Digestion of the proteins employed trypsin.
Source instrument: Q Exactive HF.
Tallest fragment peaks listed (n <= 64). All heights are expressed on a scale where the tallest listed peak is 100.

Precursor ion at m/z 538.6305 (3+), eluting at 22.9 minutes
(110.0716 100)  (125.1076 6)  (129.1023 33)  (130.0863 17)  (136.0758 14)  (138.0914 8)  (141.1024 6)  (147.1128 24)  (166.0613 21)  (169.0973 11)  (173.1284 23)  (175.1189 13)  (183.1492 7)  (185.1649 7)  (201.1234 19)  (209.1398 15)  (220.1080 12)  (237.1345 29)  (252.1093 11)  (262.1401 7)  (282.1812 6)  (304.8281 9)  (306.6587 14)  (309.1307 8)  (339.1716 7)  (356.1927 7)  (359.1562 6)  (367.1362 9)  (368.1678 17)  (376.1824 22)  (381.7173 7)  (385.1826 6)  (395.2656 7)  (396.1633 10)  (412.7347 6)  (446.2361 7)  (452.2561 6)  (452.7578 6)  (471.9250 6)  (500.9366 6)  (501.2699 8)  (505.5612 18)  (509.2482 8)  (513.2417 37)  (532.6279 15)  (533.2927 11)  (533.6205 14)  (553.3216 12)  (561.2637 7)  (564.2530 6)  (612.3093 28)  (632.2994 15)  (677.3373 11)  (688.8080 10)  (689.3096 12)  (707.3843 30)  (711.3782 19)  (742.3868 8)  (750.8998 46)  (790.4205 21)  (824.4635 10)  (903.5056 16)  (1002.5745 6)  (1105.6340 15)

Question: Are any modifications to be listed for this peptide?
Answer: No modifications to list.

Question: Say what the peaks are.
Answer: 147.11: y1, 262.14: y2, 376.18: y3, 513.24: y4, 612.31: y5, 306.66: y5²⁺, 711.38: y6, 356.19: y6²⁺, 824.46: y7, 412.73: y7²⁺, 1105.63: y10, 553.32: y10²⁺, 707.38: y13²⁺, 471.93: y13³⁺, 750.90: y14²⁺, 500.94: y14³⁺, 201.12: b2, 509.25: b5, 677.34: b7, 339.17: b7²⁺, 790.42: b8, 903.51: b9, 452.26: b9²⁺, 1002.57: b10, 129.10: y1-H2O, 130.09: y1-NH3, 359.16: y3-NH3, 742.39: y14-NH3²⁺, 173.13: a2, 532.63: precursor-H2O³⁺, 141.10: internal-PA-CO, 169.10: internal-PA, 209.14: internal-VH-CO, 237.13: internal-VH, 252.11: internal-NH, 282.18: internal-PAI, 309.13: internal-GNH, 367.14: internal-HND, 395.27: internal-PAIL, 396.16: internal-SGNH, 110.07: immonium H, 452.76: b9²⁺ isotope, 501.27: y14³⁺ isotope

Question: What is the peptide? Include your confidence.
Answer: LSGNHPAILVVHNDK
Conf.: confident, 99%